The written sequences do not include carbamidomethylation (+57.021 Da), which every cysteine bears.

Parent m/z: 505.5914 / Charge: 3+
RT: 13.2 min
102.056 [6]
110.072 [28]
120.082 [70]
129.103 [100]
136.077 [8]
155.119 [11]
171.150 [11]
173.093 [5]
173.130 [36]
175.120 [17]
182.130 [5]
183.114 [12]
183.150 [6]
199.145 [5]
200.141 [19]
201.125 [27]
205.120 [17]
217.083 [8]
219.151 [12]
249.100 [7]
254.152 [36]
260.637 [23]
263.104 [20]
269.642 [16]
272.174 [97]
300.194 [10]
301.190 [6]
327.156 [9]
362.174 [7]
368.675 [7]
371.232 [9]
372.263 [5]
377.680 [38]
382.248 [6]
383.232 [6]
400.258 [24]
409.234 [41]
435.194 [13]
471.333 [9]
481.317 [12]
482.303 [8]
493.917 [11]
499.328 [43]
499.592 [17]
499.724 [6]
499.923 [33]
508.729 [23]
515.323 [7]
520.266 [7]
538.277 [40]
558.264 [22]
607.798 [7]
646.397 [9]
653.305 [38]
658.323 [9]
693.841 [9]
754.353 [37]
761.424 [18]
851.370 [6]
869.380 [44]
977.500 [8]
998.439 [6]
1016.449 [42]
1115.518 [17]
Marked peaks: Imm-E = 102.056, Imm-H = 110.072, Imm-F = 120.082, int. VV-CO = 171.150, int. AT = 173.093, int. TV-CO = 173.130, y1 = 175.120, b2-H2O = 182.130, b2-NH3 = 183.114, int. VV = 199.145, b2 = 200.141, int. TV = 201.125, y3++ = 205.120, int. DT = 217.083, y4-H2O++ = 260.637, int. FD = 263.104, y4++ = 269.642, y2 = 272.174, int. TVV = 300.194, b3 = 301.190, y5++ = 327.156, int. VFD = 362.174, y6-H2O++ = 368.675, int. ATVV = 371.232, a4 = 372.263, y6++ = 377.680, b4-H2O = 382.248, b4-NH3 = 383.232, b4 = 400.258, y3 = 409.234, y7++ = 435.194, a5 = 471.333, b5-H2O = 481.317, b5-NH3 = 482.303, b5 = 499.328, prec-H2O+++ = 499.592, y8-H2O++ = 499.724, prec-NH3+++ = 499.923, y8++ = 508.729, y4-H2O = 520.266, y4 = 538.277, y9++ = 558.264, y10++ = 607.798, b6 = 646.397, y5 = 653.305, y11++ = 658.323, y12++ = 693.841, y6 = 754.353, b7 = 761.424, y7-H2O = 851.370, y7 = 869.380, b9 = 977.500, y8-H2O = 998.439, y8 = 1016.449, y9 = 1115.518
Top candidate: KATVVFDTDEHPR (confidence 99%)
Modified residues: none; Formula: C66H103N19O22; Calculated monoisotopic mass: 1513.7525 Da; Cleavages seen: 12 of 12; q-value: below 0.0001

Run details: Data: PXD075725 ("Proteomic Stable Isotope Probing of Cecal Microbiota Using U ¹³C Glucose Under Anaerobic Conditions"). Proteins extracted from anaerobic cultures, FASP trypsin digestion (30 kDa filters), desalted; 1 µg peptides on XSelect CSH C18 nanoLC, 90 min gradient, Orbitrap Fusion DDA, HCD MS2 at 30,000 resolution, 5 m/z isolation window. Recorded for this sample: organism: mouse cecal microbiota; treatment: 100% U-13C glucose labelling; medium: deoxygenated M9 medium with 0.3 g/L sodium thioglycolate; setting: anaerobic incubation. Enzyme used for proteolysis: trypsin. The fragmentation method was HCD, and the measurements were made on Orbitrap Fusion Lumos.